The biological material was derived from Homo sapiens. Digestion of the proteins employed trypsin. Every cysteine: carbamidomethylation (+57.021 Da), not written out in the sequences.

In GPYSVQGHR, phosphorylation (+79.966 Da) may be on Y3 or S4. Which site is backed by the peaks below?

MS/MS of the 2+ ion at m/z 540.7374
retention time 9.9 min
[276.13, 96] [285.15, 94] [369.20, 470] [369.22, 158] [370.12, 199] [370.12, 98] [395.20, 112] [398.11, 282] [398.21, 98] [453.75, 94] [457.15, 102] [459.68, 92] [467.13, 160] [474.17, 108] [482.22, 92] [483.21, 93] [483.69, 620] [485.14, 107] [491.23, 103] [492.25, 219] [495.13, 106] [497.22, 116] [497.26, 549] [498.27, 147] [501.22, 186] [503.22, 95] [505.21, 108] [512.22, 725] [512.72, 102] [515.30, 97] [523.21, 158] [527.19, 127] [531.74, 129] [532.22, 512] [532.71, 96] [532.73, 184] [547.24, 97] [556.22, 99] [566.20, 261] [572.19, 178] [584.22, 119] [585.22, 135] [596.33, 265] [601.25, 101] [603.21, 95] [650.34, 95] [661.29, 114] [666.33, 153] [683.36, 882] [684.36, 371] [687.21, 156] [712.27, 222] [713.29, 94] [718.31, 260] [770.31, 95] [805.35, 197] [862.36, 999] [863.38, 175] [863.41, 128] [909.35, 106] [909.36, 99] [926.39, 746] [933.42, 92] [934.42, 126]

The residue carrying it is Y3: GPY[Phospho]SVQGHR. Evidence: b3 at 398.11 and y6 at 683.36. Fits Y3. Does not fit S4.

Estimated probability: 99%
Fragment ions:
369.20 → y3
370.12 → a3
398.11 → b3
457.15 → a4
467.13 → b4-H2O
485.14 → b4
497.26 → y4
503.22 → y8-H2O++
512.22 → y8++
527.19 → int PY[Phospho]SV
531.74 → parent-H2O++
532.22 → parent-NH3++
566.20 → b5-H2O
584.22 → b5
596.33 → y5
666.33 → y6-NH3
683.36 → y6
712.27 → b6
909.36 → y7-NH3
926.39 → y7